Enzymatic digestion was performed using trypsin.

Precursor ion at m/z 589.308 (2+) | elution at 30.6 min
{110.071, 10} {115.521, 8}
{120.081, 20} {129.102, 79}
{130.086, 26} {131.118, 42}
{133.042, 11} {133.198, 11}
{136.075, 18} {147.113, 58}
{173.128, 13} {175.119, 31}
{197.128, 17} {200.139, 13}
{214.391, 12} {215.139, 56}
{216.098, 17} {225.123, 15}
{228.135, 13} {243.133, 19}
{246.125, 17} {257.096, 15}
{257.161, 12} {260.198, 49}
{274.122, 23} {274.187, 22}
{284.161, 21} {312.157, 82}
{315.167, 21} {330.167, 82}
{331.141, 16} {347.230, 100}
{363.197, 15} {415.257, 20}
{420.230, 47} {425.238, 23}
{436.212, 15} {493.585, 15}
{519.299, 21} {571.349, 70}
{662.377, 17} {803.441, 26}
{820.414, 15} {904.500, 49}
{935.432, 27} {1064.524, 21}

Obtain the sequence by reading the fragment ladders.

Since the precursor at m/z 589.308 has charge 2+, its neutral mass is 1176.601 Da.

y ladder, read from the C-terminal end, beginning with water plus a proton (19.018):
y1 147.113: +128.095 = K
y2 260.198: +113.085 = L/I
y3 420.230: +160.032 = C(+57.02)
y4 519.299: +99.069 = V
y 803.441: +284.142 = a gap that fits F + H, or Q + R (order open)
y 904.500: +101.059 = T
y 1064.524: +160.024 = C(+57.02)
From the last y ion to the intact peptide (MH+): 113.08 = L/I

Putting the steps together: LC(+57.02)T[284.142 Da]VC(+57.02)LK. This is not a full sequence. Each L may be isoleucine.

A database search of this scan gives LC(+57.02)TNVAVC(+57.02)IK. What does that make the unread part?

- NVA: calculated 284.148, observed 284.142
Peptide mass: 1176.600 Da (calculated).

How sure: 99%
Ions assigned: 129.102 is y(1)-H2O; 147.113 is y(1); 260.198 is y(2); 904.500 is y(8); 420.230 is y(3); 803.441 is y(7); 130.086 is y(1)-NH3; 274.122 is b(2); 519.299 is y(4); 315.167 is int(TNV); 1064.524 is y(9); 246.125 is a(2); 331.141 is int(AVC(+57.02)); 133.042 is immonium C(cam)